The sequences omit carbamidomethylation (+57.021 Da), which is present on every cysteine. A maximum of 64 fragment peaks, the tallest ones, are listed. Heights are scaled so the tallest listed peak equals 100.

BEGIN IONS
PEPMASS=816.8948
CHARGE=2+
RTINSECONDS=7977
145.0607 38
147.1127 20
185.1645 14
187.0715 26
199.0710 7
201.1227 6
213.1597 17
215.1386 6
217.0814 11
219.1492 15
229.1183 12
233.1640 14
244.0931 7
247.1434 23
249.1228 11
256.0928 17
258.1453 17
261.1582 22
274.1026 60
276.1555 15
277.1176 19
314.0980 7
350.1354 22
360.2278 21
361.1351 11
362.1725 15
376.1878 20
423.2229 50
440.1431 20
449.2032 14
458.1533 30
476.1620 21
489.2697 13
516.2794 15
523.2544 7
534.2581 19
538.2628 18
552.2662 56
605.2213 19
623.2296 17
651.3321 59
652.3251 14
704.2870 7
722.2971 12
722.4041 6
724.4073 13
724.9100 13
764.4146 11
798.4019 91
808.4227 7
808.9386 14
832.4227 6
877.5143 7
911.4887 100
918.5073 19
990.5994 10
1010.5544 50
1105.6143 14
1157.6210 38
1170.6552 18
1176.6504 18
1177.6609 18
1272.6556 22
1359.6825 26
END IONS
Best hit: SGESDFVIFVEFEK (confidence 99%)
Modified residues: none
Calculated mass: 1631.7719 Da
Mass error: +1.9 ppm
Explained intensity: 81%
Bond coverage: 12 of 13
Protein's organism: Bdellovibrio bacteriovorus
Marked peaks:
b2	145.0607
y1	147.1127
VI-CO internal	185.1645
GE internal	187.0715
ES-H2O internal	199.0710
VE-CO internal	201.1227
VI internal	213.1597
ES internal	217.0814
FV-CO internal	219.1492
VE internal	229.1183
IF-CO internal	233.1640
FV internal	247.1434
EF-CO internal	249.1228
b3-H2O	256.0928
y2-H2O	258.1453
IF internal	261.1582
b3	274.1026
y2	276.1555
EF internal	277.1176
SDF internal	350.1354
FVI internal	360.2278
b4	361.1351
DFV internal	362.1725
FVE internal	376.1878
y3	423.2229
SDFV internal	449.2032
b5-H2O	458.1533
b5	476.1620
IFVE internal	489.2697
FVEF internal	523.2544
y4-H2O	534.2581
y4	552.2662
b6-H2O	605.2213
b6	623.2296
y5	651.3321
b7-H2O	704.2870
b7	722.2971
y6	798.4019
y7	911.4887
y8	1010.5544
y9	1157.6210
y10	1272.6556
y11	1359.6825

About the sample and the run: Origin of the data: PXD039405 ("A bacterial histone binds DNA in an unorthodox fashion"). The peptides come from proteins digested with trypsin. The technique used to fragment the peptides was HCD.